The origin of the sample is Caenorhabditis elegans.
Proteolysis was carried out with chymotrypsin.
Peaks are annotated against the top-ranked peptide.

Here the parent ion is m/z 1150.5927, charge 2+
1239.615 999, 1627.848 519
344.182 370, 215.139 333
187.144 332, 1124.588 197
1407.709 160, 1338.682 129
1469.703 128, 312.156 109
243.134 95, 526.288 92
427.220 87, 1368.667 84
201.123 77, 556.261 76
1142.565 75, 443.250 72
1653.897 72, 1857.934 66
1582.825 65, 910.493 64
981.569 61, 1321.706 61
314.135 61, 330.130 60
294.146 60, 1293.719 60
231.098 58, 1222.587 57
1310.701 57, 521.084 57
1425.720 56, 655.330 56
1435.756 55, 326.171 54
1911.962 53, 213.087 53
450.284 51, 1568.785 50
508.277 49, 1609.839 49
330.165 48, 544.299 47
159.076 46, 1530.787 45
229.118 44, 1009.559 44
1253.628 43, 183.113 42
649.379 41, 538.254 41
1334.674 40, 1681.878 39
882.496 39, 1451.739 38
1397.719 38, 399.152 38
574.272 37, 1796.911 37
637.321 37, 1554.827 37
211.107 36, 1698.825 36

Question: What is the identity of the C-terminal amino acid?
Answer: The residue is leucine or isoleucine (L/I).

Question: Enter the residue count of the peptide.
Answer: The peptide is 22 residues long.

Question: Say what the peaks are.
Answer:
mz,ion
1334.674,y13
1530.787,y15 +PV
1627.848,y16 +P
1857.934,y18 +TE
215.139,b2 +TL
344.182,b3 +E
443.250,b4 +V
544.299,b5 +T
1321.706,b12
1435.756,b14 +GG
1582.825,b15 +F
1681.878,b16 +V
1796.911,b17 +D
1911.962,b18 +D
1609.839,y16-H2O
326.171,b3-H2O
526.288,b5-H2O
655.330,b6-H2O
187.144,a2
1293.719,a12
1554.827,a15
1653.897,a16
312.156,int(EVT-H2O)
330.130,int(VDD)
330.165,int(EVT)
427.220,int(VTEP)
450.284,int(PPVR)
649.379,int(PPVRQA)

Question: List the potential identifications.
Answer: TLEVTEPPVRQAGGFVDDVSAL
ID confidence: high

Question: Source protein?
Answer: Electron transfer flavoprotein subunit beta (etfb-1, Q9TXI4), residues 222 to 243.

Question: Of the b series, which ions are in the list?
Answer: b2, b3, b4, b5, b12, b14, b15, b16, b17 and b18.